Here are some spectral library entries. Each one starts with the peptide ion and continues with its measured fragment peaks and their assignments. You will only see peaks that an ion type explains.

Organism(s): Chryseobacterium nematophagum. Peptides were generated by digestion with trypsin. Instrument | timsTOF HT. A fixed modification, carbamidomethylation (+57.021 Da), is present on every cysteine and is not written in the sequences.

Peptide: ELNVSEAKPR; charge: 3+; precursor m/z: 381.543
m/z 291.68 (0.261) "y5-H2O++";
m/z 344.20 (0.186) "y6++";
m/z 383.24 (0.247) "y3-NH3";
m/z 400.27 (0.388) "y3";
m/z 426.23 (0.137) "internal EAKP";
m/z 471.31 (0.464) "y4";
m/z 526.25 (0.151) "b5-NH3";
m/z 600.35 (0.148) "y5";
m/z 669.37 (0.220) "y6-H2O";
m/z 670.35 (0.443) "y6-NH3";
m/z 687.38 (1.000) "y6";
m/z 786.44 (0.144) "y7"
Estimated confidence: 99%

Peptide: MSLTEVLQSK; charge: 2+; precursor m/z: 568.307
m/z 231.10 (0.080) "internal TE";
m/z 314.15 (0.134) "b3-H2O";
m/z 329.18 (0.048) "internal LQS";
m/z 330.17 (0.107) "internal TEV";
m/z 344.20 (0.116) "y3-H2O";
m/z 345.18 (0.192) "y3-NH3";
m/z 362.21 (0.089) "y3";
m/z 393.72 (0.043) "y7-H2O++";
m/z 415.20 (0.045) "b4-H2O";
m/z 431.22 (0.062) "internal SLTE";
m/z 443.25 (0.269) "internal LTEV";
m/z 475.29 (0.521) "y4";
m/z 574.36 (0.385) "y5";
m/z 685.38 (0.147) "y6-H2O";
m/z 703.40 (0.673) "y6";
m/z 786.43 (0.119) "y7-H2O";
m/z 804.45 (0.974) "y7";
m/z 899.53 (0.087) "y8-H2O";
m/z 900.51 (0.059) "y8-NH3";
m/z 917.53 (0.562) "y8";
m/z 986.55 (0.155) "y9-H2O";
m/z 987.53 (0.059) "y9-NH3";
m/z 1004.56 (1.000) "y9"
Estimated confidence: 99%